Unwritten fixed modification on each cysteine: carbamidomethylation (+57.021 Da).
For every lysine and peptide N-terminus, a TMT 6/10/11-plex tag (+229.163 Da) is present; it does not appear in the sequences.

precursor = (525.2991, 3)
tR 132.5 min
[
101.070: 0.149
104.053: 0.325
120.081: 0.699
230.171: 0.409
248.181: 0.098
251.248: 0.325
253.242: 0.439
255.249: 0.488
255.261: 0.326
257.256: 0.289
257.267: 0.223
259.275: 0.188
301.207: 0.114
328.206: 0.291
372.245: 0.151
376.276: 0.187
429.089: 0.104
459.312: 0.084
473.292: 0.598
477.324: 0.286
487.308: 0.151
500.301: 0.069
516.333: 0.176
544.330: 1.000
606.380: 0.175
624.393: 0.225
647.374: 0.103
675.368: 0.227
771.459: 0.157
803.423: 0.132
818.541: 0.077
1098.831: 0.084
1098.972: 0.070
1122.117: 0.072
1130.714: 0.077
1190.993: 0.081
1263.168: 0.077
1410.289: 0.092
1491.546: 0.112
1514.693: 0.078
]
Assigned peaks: 376.276 y1 +K | 477.324 y2 +T | 624.393 y3 +F | 771.459 y4 +F | 301.207 b1 +A | 372.245 b2 +A | 473.292 b3 +T | 544.330 b4 +A | 675.368 b5 +M | 803.423 b6 +Q | 459.312 y2-H2O | 606.380 y3-H2O | 516.333 a4 | 647.374 a5 | 101.070 immonium Q | 104.053 immonium M | 120.081 immonium F | 230.171 cleaved tag
Sequence: AATAMQFFTK
Posterior probability: 99%
Runners-up: none
Mods: only the fixed ones
Protein match: GTP cyclohydrolase 1 (A0A3Q2DTT9)
Residues: 102-111
Protein's organism: Cyprinodon variegatus

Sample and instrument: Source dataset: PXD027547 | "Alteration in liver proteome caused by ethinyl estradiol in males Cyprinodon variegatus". The sample was obtained from Cyprinodon variegatus. Protein digestion was performed with trypsin. The peptides were measured on LTQ Orbitrap Elite.